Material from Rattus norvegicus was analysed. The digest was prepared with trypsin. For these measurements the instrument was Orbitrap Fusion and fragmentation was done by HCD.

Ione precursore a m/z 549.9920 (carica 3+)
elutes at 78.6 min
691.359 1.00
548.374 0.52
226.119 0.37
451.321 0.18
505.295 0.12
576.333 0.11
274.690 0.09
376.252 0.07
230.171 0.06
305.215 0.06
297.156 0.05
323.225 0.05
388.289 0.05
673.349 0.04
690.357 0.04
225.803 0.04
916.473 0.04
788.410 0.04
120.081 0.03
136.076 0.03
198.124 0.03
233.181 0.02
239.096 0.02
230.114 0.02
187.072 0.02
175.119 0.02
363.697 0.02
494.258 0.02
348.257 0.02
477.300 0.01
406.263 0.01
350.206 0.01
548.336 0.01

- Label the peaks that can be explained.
  b4 (691.359) | y2 (548.374) | internal-PQ (226.119) | y1 (451.321) | b2 (505.295) | b3 (576.333) | y2++ (274.690) | b1 (376.252) | intact tag (305.215) | internal-PQA (297.156) | b4-H2O (673.349) | b6 (916.473) | b5 (788.410) | internal-PQ-CO (198.124) | internal-AD (187.072) | a1 (348.257) | a2 (477.300) | a3 (548.336)

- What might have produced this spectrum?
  {"[TMTpro]-AEADPQAIPK[TMTpro]": "almost certain, 99%"}

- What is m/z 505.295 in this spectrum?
  Identity of m/z 505.295: b2 - the first 2 residues (AE), charge 1+.

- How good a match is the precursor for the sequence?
  Using the theoretical m/z of 549.9902, one obtains an error of +3.2 ppm.